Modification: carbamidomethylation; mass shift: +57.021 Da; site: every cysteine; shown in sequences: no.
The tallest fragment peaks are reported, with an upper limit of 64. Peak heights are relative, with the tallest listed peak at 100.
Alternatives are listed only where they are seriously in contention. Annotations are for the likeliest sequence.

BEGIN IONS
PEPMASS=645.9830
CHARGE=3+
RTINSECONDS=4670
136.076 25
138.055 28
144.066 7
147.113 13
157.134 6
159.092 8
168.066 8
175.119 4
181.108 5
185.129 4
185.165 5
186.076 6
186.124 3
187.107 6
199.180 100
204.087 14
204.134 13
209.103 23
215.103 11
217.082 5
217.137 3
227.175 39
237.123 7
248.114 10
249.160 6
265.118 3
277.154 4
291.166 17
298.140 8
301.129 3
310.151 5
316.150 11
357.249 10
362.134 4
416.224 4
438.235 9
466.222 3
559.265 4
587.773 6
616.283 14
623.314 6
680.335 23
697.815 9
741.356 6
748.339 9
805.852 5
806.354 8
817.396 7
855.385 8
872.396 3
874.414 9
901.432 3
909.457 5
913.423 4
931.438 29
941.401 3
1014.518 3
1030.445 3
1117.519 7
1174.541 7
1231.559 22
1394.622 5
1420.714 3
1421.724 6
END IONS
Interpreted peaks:
199.180 → a2
227.175 → b2
931.438 → y11
136.076 → Imm-Y
680.335 → y8
1231.559 → y14
291.166 → y3
616.283 → y14^2+
204.134 → y2
147.113 → y1
215.103 → int. VD
316.150 → int. VDT
438.235 → y4
874.414 → y10
748.339 → y16^2+
697.815 → y15^2+
855.385 → y18^2+
159.092 → Imm-W
298.140 → int. VDT-H2O
806.354 → y17^2+ iso1
817.396 → y9
1174.541 → y13
237.123 → int. TY-CO
1117.519 → y12
623.314 → y7
587.773 → y13^2+
187.107 → y2-NH3
805.852 → y17^2+
1394.622 → y15
217.082 → int. DT
559.265 → y12^2+
913.423 → y11-H2O
186.124 → y2-H2O
466.222 → y11^2+
265.118 → int. TY
301.129 → int. GGW
Possible peptides:
- IIVDTYGGWGGHGGGAFSGK (prob. 99%)
Modified residues: none
Molecular formula: C88H126N24O26
Theoretical neutral mass: 1934.9275 Da
Precursor mass error: -0.2 ppm
Explained intensity: 71%
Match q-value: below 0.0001
Measured neutral mass: 1934.927 Da
Stretches of unproven order: G14-A16

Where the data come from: The specimen is from Dicentrarchus labrax. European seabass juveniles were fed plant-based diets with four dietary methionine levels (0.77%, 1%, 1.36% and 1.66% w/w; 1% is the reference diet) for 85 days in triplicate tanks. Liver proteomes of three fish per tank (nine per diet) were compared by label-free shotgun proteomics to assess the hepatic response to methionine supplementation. Conditions of this sample: material: liver; time: 85 days of feeding. The proteins underwent trypsin digestion. Instrument: Q Exactive.